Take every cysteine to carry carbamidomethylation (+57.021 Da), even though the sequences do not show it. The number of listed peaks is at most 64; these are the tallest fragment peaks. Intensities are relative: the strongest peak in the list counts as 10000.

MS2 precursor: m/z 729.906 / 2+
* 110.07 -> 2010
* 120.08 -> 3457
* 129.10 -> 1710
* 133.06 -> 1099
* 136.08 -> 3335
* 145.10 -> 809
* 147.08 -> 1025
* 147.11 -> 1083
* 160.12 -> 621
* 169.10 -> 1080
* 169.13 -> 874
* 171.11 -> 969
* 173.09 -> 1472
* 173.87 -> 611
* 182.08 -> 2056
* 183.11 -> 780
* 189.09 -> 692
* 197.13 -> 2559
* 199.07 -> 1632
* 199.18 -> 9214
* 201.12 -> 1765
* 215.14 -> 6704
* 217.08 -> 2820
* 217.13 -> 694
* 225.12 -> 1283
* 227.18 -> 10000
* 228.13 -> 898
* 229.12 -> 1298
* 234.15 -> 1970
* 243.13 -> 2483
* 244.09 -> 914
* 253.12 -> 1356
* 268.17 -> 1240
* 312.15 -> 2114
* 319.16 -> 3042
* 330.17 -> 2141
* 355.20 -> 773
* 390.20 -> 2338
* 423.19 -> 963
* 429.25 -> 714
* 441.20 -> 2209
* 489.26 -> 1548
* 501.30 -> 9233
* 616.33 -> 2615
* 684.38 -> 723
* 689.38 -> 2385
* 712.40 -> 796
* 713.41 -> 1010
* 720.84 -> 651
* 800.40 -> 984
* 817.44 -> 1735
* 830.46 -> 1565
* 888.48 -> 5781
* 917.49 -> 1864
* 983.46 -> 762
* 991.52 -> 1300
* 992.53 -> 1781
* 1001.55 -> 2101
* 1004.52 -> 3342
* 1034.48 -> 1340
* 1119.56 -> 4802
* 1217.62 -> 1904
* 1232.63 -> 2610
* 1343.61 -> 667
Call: LLIDSSTIDPAVSK (99%)
Intensity explained: 41%; Bond coverage: 9 of 13; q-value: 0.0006; Source protein: 3-hydroxyisobutyrate dehydrogenase, mitochondrial (HIBADH, P31937); Protein positions: 128-141; Taxon: Homo sapiens; Measured neutral mass: 1457.797 Da; Residues the ladder does not order: T7-I8, P10-V12
Fragment ions:
ion	m/z
y1	147.11
y2	234.15
y5	501.30
y6	616.33
y8	830.46
y9	917.49
y10	1004.52
y11	1119.56
y12	1232.63
b2	227.18
y1-H2O	129.10
b7-H2O	712.40
a2	199.18
internal PAV	268.17
internal TID-H2O	312.15
internal TID	330.17

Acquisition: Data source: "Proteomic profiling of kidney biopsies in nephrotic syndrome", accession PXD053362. Species: Homo sapiens. Sample conditions: material: laser-microdissected kidney biopsy tissue (FFPE); clinical group: idiopathic nephrotic syndrome. Enzyme: trypsin. Note that the data were acquired on Orbitrap Exploris 480 with HCD fragmentation.